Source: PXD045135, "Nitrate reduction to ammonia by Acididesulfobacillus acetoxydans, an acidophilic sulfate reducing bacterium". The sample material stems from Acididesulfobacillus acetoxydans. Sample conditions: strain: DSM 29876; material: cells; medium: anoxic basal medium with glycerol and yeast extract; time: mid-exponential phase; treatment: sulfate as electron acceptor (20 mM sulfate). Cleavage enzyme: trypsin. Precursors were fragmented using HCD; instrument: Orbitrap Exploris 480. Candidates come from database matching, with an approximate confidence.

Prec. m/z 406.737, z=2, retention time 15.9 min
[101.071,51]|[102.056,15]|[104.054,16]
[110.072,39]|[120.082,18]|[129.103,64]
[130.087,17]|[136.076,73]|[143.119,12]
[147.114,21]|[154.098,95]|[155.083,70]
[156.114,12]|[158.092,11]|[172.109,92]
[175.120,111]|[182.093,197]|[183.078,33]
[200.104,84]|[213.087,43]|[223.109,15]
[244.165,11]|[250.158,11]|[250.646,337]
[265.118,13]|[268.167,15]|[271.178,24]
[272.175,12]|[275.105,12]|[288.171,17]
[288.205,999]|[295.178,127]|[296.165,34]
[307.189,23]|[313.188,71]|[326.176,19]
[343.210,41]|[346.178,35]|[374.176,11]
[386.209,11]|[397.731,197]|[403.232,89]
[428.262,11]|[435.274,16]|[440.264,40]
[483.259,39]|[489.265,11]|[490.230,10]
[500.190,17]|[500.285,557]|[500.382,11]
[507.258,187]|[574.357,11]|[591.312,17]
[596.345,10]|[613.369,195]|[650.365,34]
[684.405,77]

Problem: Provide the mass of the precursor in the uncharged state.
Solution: 811.459 Da, where the mass equals 2 times (m/z − 1.00728).

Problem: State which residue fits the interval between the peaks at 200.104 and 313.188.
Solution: Delta = 113.084; match: leucine or isoleucine (L/I) (residue mass 113.084).

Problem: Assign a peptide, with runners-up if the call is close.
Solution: QALPDIR (very high, 99%)

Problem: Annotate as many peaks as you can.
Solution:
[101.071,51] [a1]|[102.056,15] [unknown]|[104.054,16] [unknown]
[110.072,39] [unknown]|[120.082,18] [unknown]|[129.103,64] [unknown]
[130.087,17] [unknown]|[136.076,73] [unknown]|[143.119,12] [unknown]
[147.114,21] [unknown]|[154.098,95] [unknown]|[155.083,70] [unknown]
[156.114,12] [unknown]|[158.092,11] [y1-NH3]|[172.109,92] [a2]
[175.120,111] [y1]|[182.093,197] [b2-H2O]|[183.078,33] [b2-NH3]
[200.104,84] [b2]|[213.087,43] [internal PD]|[223.109,15] [unknown]
[244.165,11] [unknown]|[250.158,11] [unknown]|[250.646,337] [y4++]
[265.118,13] [unknown]|[268.167,15] [unknown]|[271.178,24] [y2-NH3]
[272.175,12] [unknown]|[275.105,12] [unknown]|[288.171,17] [unknown]
[288.205,999] [y2]|[295.178,127] [b3-H2O]|[296.165,34] [b3-NH3]
[307.189,23] [y5++]|[313.188,71] [b3]|[326.176,19] [unknown]
[343.210,41] [unknown]|[346.178,35] [unknown]|[374.176,11] [unknown]
[386.209,11] [y3-NH3]|[397.731,197] [parent-H2O++]|[403.232,89] [y3]
[428.262,11] [unknown]|[435.274,16] [unknown]|[440.264,40] [unknown]
[483.259,39] [y4-NH3]|[489.265,11] [unknown]|[490.230,10] [unknown]
[500.190,17] [unknown]|[500.285,557] [y4]|[500.382,11] [unknown]
[507.258,187] [b5-H2O]|[574.357,11] [unknown]|[591.312,17] [unknown]
[596.345,10] [y5-NH3]|[613.369,195] [y5]|[650.365,34] [unknown]
[684.405,77] [y6]

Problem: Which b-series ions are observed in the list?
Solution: b2 and b3.

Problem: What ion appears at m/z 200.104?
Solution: Peak at m/z 200.104, assigned b2: the first 2 residues (QA), charge 1+.